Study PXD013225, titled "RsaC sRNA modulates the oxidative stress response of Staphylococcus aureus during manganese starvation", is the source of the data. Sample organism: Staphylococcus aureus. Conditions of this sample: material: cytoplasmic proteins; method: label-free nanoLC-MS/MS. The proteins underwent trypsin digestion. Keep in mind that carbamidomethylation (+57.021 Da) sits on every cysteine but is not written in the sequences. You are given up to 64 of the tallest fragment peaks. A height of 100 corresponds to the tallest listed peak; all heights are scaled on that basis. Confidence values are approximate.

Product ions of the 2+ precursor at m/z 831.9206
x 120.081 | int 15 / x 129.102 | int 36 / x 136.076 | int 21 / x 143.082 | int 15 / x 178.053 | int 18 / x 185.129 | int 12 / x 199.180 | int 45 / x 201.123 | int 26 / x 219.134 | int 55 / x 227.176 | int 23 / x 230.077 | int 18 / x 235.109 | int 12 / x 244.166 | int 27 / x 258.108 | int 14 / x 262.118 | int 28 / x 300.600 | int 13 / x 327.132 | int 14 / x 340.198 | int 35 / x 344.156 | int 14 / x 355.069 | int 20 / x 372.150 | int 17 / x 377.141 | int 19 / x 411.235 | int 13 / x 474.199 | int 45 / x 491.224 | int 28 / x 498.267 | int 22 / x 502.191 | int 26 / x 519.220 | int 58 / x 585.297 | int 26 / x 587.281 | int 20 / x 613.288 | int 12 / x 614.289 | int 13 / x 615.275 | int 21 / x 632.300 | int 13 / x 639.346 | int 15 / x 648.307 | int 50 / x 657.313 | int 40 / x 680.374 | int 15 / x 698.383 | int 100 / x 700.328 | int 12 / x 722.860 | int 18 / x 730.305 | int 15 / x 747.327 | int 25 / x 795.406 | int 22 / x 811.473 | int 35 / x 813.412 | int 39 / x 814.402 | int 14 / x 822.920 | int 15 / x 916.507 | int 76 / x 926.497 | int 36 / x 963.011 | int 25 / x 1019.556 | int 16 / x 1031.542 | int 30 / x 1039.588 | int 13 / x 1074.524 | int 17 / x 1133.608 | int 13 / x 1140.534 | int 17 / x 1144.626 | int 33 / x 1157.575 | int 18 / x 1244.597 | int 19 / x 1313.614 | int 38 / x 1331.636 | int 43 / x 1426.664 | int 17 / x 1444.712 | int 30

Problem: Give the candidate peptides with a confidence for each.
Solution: AADNFLDPNKASSLLS (very high, 99%)

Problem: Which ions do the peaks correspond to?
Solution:
120.081 imm F
143.082 b2
199.180 LL-28 internal
201.123 y2-18
219.134 y2
227.176 LL internal
230.077 DN internal
258.108 b3
262.118 NF internal
327.132 DPN internal
340.198 PNK internal
344.156 a4
372.150 b4
411.235 PNKA internal
491.224 a5
498.267 PNKAS internal
502.191 b5-17
519.220 b5
585.297 PNKASS internal
614.289 b6-18
615.275 b6-17
632.300 b6
657.313 b13-18^2
722.860 b14^2
730.305 b7-17
747.327 b7
822.920 precursor-18^2
916.507 y9
1031.542 y10
1140.534 b11-17
1144.626 y11
1157.575 b11
1244.597 b12
1313.614 b13-18
1331.636 b13
1444.712 b14

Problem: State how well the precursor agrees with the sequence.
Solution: Theoretical m/z = 831.9203, thus error = +0.3 ppm.

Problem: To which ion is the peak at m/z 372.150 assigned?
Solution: m/z 372.150 is labelled b4, which refers to the first 4 residues (AADN), charge 1+.

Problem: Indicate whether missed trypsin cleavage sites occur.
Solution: Yes, 1: after K10.

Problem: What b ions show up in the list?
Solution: b2, b3, b4, b5, b6, b7, b11, b12, b13 and b14.